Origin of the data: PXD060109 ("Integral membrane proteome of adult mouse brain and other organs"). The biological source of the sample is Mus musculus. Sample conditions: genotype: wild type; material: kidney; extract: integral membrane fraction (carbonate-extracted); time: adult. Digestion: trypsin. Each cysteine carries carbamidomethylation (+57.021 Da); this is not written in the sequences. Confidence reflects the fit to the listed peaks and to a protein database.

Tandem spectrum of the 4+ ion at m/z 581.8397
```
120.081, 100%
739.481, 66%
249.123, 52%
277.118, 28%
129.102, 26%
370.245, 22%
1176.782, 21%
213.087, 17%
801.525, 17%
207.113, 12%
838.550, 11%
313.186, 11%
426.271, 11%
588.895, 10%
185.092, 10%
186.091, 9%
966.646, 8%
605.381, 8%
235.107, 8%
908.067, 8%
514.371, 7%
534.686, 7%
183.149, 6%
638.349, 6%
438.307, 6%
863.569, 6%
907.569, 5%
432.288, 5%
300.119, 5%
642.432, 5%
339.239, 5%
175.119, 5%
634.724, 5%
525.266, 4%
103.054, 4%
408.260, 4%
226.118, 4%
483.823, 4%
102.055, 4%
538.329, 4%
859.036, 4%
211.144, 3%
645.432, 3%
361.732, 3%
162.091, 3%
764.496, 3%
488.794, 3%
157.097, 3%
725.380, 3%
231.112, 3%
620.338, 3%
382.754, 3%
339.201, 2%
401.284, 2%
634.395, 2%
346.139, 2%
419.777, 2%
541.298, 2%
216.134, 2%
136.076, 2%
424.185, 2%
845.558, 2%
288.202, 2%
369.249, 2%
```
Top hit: FEFSPDPSKIPIKVPQLILR (0.99)
Monoisotopic mass: 2323.3304 Da
Explained intensity: 86%
Bond coverage: 15 of 19
Protein match: Cytochrome P450 4B1 (Cyp4b1, Q64462)
Protein's organism: Mus musculus
Neutral mass: 2323.330 Da
Order taken from the database: F1-E2, P7-K9, P11-I12
Peak identities: 120.08 -> F immonium; 739.48 -> y6; 249.12 -> a2; 277.12 -> b2; 370.25 -> y6++; 1176.78 -> y10; 213.09 -> internal PD; 801.53 -> y14++; 207.11 -> internal FS-CO; 838.55 -> y7; 313.19 -> internal PSK; 426.27 -> internal PSKI; 588.90 -> y10++; 185.09 -> internal SP; 966.65 -> y8; 605.38 -> y16+++; 235.11 -> internal FS; 908.07 -> y16++ M+1; 514.37 -> y4; 534.69 -> y14+++; 183.15 -> internal IP-CO; 638.35 -> internal PDPSKI; 438.31 -> internal PIKV; 907.57 -> y16++; 300.12 -> internal SPD; 642.43 -> y5; 339.24 -> internal KIP; 175.12 -> y1; 634.72 -> y17+++ M+1; 525.27 -> internal PDPSK; 226.12 -> internal PQ; 483.82 -> y8++; 102.06 -> E immonium; 859.04 -> y15++; 211.14 -> internal IP; 645.43 -> y11++; 361.73 -> y6-NH3++; 157.10 -> internal SP-CO; 339.20 -> internal PQL; 401.28 -> y3; 634.40 -> y17+++; 419.78 -> y7++; 216.13 -> internal SK; 424.19 -> b3; 288.20 -> y2